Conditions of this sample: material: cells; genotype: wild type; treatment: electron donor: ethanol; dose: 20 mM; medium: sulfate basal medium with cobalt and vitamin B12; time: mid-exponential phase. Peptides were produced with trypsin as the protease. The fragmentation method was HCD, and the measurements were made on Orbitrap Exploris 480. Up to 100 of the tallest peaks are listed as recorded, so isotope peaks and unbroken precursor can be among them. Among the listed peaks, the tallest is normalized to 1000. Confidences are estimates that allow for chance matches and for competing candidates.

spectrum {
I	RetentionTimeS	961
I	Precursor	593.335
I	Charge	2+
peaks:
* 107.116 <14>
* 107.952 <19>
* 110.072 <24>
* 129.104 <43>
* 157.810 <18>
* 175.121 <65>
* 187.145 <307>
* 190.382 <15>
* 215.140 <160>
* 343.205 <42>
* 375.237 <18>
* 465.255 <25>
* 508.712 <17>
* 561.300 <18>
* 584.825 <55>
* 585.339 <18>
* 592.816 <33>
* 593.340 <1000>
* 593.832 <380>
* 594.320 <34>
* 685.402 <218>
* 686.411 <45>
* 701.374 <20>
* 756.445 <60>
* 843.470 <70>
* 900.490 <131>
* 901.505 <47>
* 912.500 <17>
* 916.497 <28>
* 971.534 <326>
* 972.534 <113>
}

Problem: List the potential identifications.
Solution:
  TLAGSAPNVTVR 0.99

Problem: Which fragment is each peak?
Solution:
175.121 y1 +R
375.237 y3 +TV
685.402 y6 +PNV
343.205 y6(2+)
756.445 y7 +A
843.470 y8 +S
900.490 y9 +G
971.534 y10 +A
215.140 b2 +TL
912.500 b10
187.145 a2
584.825 precursor-NH3(2+)
593.340 precursor(2+)
686.411 y6+i
972.534 y10+i

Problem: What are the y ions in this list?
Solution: y1, y3, y6, y7, y8, y9 and y10.

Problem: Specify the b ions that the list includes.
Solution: b2 and b10.

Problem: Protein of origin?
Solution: Glycosyltransferase (C3Y92_18900, A0A4P6HR33, Solidesulfovibrio carbinolicus), residues 387 to 398.

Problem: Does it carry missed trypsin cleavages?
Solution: Zero missed sites.